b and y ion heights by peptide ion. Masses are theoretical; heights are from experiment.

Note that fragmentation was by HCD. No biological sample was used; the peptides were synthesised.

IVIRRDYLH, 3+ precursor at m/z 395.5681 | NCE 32
(156.077,10000) [y1]
(213.160,500) [b2]
(269.161,500) [y2]
(319.727,400) [b5(2+)]
(377.240,9800) [b6(2+)]
(432.224,300) [y3]
(458.772,2900) [b7(2+)]
(486.772,600) [y7(2+)]
(515.314,1500) [b8(2+)]
(536.307,2000) [y8(2+)]
(916.536,300) [b7]

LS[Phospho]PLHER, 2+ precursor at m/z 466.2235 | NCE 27
(175.119,2200) [y1]
(277.656,200) [y4(2+)]
(281.090,3201) [b2]
(304.162,2200) [y2]
(326.182,10000) [y5(2+)]
(409.681,1801) [y6(2+)]
(441.220,7500) [y3]
(554.305,4800) [y4]
(651.357,9102) [y5]
(818.356,300) [y6]

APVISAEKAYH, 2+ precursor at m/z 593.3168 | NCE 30
(156.077,4900) [y1]
(169.097,6201) [b2]
(268.166,8301) [b3]
(319.140,1100) [y2]
(381.250,2400) [b4]
(390.177,1400) [y3]
(403.196,500) [y7(2+)]
(459.738,1600) [y8(2+)]
(468.282,800) [b5]
(509.272,1500) [y9(2+)]
(518.272,1300) [y4]
(557.798,7500) [y10(2+)]
(647.315,1000) [y5]
(718.352,2500) [y6]
(796.456,300) [b8]
(805.384,10000) [y7]
(867.493,800) [b9]
(918.468,7300) [y8]
(1017.536,3201) [y9]
(1030.557,1300) [b10]
(1114.589,300) [y10]